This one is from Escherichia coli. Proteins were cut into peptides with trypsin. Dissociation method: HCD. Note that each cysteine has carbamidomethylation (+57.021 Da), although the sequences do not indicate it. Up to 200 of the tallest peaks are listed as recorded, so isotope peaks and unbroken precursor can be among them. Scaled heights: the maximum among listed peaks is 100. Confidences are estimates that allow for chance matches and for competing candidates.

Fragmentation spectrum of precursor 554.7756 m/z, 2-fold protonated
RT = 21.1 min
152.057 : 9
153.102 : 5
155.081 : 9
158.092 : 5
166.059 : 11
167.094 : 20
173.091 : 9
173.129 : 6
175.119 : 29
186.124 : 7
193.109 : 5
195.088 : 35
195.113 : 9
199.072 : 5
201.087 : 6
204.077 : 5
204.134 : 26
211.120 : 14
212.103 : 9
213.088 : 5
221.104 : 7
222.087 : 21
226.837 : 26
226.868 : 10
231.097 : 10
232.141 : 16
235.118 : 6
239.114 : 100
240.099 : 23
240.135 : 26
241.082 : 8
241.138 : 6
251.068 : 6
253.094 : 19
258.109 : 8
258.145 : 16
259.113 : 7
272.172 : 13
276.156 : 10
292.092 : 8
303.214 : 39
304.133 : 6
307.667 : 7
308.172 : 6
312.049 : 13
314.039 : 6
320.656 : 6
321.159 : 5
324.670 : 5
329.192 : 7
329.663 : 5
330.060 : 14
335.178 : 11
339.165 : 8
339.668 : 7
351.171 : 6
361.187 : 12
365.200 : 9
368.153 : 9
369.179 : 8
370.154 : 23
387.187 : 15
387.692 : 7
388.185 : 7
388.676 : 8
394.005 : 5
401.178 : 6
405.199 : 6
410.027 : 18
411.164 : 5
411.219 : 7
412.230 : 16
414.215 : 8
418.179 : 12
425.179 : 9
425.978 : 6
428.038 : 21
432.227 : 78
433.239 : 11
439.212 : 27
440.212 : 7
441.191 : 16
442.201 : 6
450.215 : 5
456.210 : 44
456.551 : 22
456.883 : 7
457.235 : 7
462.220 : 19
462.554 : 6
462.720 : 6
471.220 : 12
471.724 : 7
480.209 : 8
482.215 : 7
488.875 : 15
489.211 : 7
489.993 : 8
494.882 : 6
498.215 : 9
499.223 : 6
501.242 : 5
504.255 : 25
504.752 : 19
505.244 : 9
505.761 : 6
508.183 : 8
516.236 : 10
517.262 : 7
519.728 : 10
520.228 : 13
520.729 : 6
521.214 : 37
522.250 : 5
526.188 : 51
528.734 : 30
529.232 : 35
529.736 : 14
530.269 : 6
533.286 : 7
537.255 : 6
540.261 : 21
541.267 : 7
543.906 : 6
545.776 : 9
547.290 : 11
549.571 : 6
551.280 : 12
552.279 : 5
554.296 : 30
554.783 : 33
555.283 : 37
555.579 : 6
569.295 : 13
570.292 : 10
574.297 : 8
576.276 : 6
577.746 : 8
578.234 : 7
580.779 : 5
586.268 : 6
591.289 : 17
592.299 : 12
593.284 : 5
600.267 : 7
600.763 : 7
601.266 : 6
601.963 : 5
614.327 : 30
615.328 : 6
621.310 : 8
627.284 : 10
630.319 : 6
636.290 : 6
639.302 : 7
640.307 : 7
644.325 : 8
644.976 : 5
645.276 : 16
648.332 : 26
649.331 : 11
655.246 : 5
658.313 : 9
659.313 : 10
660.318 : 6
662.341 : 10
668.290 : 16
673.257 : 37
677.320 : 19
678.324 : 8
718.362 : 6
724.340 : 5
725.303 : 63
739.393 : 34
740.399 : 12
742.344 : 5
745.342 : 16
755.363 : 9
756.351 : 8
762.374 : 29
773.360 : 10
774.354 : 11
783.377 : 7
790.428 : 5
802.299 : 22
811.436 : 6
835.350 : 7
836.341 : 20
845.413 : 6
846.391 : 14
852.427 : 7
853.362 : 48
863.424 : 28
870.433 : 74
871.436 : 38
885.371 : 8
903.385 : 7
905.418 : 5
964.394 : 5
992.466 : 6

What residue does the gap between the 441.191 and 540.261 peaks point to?
Between the peaks lies a gap of 99.070, matching valine (V), for which the residue mass is 99.068.

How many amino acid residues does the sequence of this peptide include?
It contains 10 residues.

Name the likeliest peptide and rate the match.
1. THMAVHPMGK (99%)

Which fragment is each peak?
186.124 y2-H2O, 204.134 y2, 211.120 a2, 221.104 b2-H2O, 239.114 b2, 308.172 int. AVH, 335.178 y3, 339.165 b6^2+, 339.668 b6^2+ isotope, 370.154 b3, 414.215 y4-H2O, 432.227 y4, 439.212 int. HMAV, 440.212 int. HMAV isotope, 441.191 b4, 504.255 y9^2+, 504.752 y9^2+ isotope, 522.250 b5-H2O, 540.261 b5, 541.267 b5 isotope, 659.313 b6-H2O, 660.318 b6-H2O isotope, 677.320 b6, 678.324 b6 isotope, 739.393 y7, 740.399 y7 isotope, 870.433 y8, 871.436 y8 isotope, 905.418 b8

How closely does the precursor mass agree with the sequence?
The m/z should be 554.7732 in theory, so the error is +4.4 ppm.

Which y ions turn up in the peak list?
y2, y3, y4, y7, y8 and y9.